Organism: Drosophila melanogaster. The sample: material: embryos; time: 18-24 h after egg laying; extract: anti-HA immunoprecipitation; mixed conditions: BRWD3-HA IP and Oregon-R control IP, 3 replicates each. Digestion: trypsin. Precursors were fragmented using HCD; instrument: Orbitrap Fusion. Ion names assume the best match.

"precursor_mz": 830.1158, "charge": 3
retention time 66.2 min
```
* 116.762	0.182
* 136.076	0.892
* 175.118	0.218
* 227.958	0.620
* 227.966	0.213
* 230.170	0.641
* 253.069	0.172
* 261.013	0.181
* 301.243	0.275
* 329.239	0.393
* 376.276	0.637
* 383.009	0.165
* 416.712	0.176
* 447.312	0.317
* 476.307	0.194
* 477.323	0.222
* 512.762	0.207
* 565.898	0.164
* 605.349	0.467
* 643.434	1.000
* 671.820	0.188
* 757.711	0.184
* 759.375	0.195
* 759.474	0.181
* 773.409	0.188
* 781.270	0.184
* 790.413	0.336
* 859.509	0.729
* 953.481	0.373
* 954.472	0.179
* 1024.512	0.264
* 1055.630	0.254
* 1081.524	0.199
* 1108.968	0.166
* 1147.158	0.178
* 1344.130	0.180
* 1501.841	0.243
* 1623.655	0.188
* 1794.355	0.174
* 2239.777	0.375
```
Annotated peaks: 376.276 -> y1 +K[TMT6plex]; 447.312 -> y2 +A; 643.434 -> y4 +PV; 329.239 -> b1 +[TMT6plex]-V; 790.413 -> b6; 953.481 -> b7 +Y; 1024.512 -> b8 +A; 301.243 -> a1; 136.076 -> immonium Y; 230.170 -> tag ion
Matches:
#1 [TMT6plex]-VTSDGTYATQSAYSLAPVAK[TMT6plex] | strong
Modified residues: a TMT 6/10/11-plex tag on the N-terminus and a TMT 6/10/11-plex tag on K20; Elemental formula: C105[13C]8H180N24[15N]2O36; Monoisotopic mass: 2487.3263 Da; Explained intensity: 42%; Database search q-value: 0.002; From protein: Coatomer subunit beta (betaCOP, P45437); Location: 528-547; Protein's organism: Drosophila melanogaster; Precursor neutral mass: 2487.326 Da; Order not shown by the fragments: T2-T6, T9-A16, P17-V18